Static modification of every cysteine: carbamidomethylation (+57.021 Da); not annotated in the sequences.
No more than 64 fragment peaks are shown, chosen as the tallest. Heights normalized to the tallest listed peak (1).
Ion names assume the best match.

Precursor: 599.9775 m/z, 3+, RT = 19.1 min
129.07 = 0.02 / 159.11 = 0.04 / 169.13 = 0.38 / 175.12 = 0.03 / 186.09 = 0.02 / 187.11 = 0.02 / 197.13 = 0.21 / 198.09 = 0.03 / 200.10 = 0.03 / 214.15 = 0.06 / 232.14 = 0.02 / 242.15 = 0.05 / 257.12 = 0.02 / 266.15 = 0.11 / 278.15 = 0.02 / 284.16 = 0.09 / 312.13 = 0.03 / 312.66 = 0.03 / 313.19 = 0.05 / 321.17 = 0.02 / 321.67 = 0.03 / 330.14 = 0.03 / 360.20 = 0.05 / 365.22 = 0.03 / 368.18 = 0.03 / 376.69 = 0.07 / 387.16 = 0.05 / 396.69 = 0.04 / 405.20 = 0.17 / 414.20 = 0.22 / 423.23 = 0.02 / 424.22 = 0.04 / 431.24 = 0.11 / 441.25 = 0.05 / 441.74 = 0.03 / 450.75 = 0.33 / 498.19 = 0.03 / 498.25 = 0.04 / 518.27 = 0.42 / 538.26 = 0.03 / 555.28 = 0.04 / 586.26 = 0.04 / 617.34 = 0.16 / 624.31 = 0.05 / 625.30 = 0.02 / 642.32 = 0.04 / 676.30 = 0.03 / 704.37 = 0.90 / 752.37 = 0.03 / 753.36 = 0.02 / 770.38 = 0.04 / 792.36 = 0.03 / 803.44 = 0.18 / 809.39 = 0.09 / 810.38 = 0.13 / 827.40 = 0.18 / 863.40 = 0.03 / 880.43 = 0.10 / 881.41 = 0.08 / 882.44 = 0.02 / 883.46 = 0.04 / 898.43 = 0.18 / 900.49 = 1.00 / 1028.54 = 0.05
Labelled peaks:
internal-GA: 129.07
internal-VS-CO: 159.11
internal-PV-CO: 169.13
y1: 175.12
internal-QG: 186.09
internal-VS: 187.11
internal-PV: 197.13
internal-AQ: 200.10
a2: 214.15
y2: 232.14
b2: 242.15
internal-AQG: 257.12
internal-PVS-H2O: 266.15
internal-PVS: 284.16
b3: 313.19
internal-QGGS: 330.14
y3: 360.20
b4-H2O: 423.23
b4-NH3: 424.22
y4: 431.24
b4: 441.25
y9-H2O²⁺: 441.74
y9²⁺: 450.75
y5: 518.27
b6-NH3: 538.26
b6: 555.28
y6: 617.34
b7-H2O: 624.31
b7: 642.32
y7: 704.37
b8-H2O: 752.37
b8-NH3: 753.36
b8: 770.38
y8: 803.44
b9-H2O: 809.39
b9-NH3: 810.38
b9: 827.40
b10-H2O: 880.43
b10-NH3: 881.41
y9-NH3: 883.46
b10: 898.43
y9: 900.49
y11: 1028.54
First choice: QLAQGGSQGAPVSVSAQGR, probability 99%
Monoisotopic mass: 1796.9129 Da; Share of listed intensity explained: 85%; Source protein: Polyadenylate-binding protein (NEZAVI_LOCUS14044, A0A9P0HQM8); Position in protein: 523-541; Organism: Nezara viridula; Order not shown by the fragments: Q1-L2

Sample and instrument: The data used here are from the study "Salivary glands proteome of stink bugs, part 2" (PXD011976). Sample source (organism): Nezara viridula. The sample: material: salivary glands; sex and stage: mature female; extract: soluble protein extract, trypsin digest. The peptides result from digestion with trypsin. Instrument used: Q Exactive Plus.